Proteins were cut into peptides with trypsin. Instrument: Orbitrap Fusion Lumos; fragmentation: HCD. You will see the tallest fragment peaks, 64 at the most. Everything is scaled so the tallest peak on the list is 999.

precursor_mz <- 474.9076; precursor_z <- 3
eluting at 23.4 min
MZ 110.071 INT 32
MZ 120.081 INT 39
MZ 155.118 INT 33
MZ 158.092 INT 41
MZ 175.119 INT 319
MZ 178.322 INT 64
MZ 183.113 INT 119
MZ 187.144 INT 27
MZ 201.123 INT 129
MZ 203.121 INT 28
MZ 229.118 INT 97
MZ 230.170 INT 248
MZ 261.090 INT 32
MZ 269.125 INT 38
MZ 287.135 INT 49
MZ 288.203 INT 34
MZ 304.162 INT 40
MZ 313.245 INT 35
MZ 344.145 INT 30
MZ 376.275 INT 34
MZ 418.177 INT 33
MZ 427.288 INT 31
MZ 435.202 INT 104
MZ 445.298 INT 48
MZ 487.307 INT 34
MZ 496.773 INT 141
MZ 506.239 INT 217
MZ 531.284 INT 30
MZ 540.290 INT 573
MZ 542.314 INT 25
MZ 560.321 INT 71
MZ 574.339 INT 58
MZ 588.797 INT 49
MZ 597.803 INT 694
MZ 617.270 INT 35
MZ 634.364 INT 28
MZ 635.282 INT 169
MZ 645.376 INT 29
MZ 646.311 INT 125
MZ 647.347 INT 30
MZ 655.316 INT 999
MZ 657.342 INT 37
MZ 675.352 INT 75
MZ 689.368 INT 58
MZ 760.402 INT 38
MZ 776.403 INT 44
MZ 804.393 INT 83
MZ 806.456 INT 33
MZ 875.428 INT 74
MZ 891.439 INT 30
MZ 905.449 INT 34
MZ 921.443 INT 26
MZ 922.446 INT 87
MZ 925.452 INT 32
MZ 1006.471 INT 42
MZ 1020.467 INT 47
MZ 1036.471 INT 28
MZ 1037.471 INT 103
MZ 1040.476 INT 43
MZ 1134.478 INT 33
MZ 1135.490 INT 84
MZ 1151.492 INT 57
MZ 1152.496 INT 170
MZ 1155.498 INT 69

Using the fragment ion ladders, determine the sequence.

From precursor m/z 474.9076 and charge 3+, the neutral mass comes to 1421.701 Da.

y ladder as read from the C-terminus, with water plus a proton (19.018) as the base:
y1 175.119: +156.101 = R
y2 304.162: +129.043 = E
y3 435.202: +131.040 = M
y4 506.239: +71.037 = A
y5 635.282: +129.043 = E
MH+ exceeds the last y ion by 787.43, corresponding to a stretch of undetermined residues

b series from the N-terminal end, starting value H+ (1.007):
b2 229.118: +228.111 = a mass that would fit D + L/I, or E + V, or M + P
b3 344.145: +115.027 = D

Across the two ladders, b 344.145 to the complement of y 635.282: 444.29 = a mass that would fit K(+229.16) + S

Reading, N- to C-terminus: (228.111 Da)D(444.29 Da)EAMER (unresolved stretches are given as masses).

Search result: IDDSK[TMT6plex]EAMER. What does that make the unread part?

Gap 228.111 -> ID (228.111)
Gap 444.29 -> SK[TMT6plex] (444.290)
Peptide mass: 1421.702 Da (calculated).

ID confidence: 0.99
Labelled peaks:
  158.09 y1-17
  175.12 y1
  201.12 a2
  229.12 b2
  230.17 intact tag
  261.09 internal ME
  287.14 y2-17
  304.16 y2
  344.15 b3
  418.18 y3-17
  427.29 internal SK[TMT6plex]-18
  435.20 y3
  445.30 internal SK[TMT6plex]
  487.31 internal K[TMT6plex]E
  496.77 y6(2+)
  506.24 y4
  531.28 y7-18(2+)
  540.29 y7(2+)
  542.31 internal DSK[TMT6plex]-18
  560.32 internal DSK[TMT6plex]
  574.34 internal SK[TMT6plex]E
  588.80 y8-18(2+)
  597.80 y8(2+)
  617.27 y5-18
  635.28 y5
  645.38 internal SK[TMT6plex]EA
  646.31 y9-18(2+)
  655.32 y9(2+)
  675.35 internal DDSK[TMT6plex]
  689.37 internal DSK[TMT6plex]E